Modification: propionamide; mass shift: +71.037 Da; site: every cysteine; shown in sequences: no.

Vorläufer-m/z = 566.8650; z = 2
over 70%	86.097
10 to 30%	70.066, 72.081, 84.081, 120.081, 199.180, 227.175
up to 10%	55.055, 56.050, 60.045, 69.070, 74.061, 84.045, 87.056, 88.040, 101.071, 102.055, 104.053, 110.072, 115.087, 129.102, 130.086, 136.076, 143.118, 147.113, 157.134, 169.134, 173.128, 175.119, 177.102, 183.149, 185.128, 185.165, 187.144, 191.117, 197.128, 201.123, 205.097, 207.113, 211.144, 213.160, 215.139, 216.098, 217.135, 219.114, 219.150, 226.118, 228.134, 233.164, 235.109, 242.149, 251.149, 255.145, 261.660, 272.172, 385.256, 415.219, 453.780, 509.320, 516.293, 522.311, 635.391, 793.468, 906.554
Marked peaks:
86.097: immonium L/I
70.066: immonium P
199.180: a2+
227.175: b2+
110.072: immonium H
175.119: y1+
74.061: immonium T
272.172: y2+
183.149: internal LP-CO
793.468: y7+
906.554: y8+
522.311: y4+
211.144: internal LP
215.139: internal TL
453.780: y8++
197.128: internal TL-H2O
251.149: internal LH
385.256: y3+
187.144: internal TL-CO
255.145: y2-NH3+
Possible peptides:
  LLLGTLHLPR [99%]
Modifications: none
Chemical formula: C53H93N15O12
Monoisotopic mass: 1131.7128 Da
Cleavages seen: 6 of 9
Protein match: Negative elongation factor A (NELFA, Q9H3P2)
Species: Homo sapiens
Observed mass: 1131.715 Da
Stretches of unproven order: G4-L6

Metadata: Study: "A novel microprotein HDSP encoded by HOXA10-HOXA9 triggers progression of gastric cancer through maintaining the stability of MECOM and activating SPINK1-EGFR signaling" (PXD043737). Sample species: Homo sapiens. Proteolytic enzyme: trypsin. The peptide ions were fragmented by HCD; the mass spectrometer was Q Exactive HF.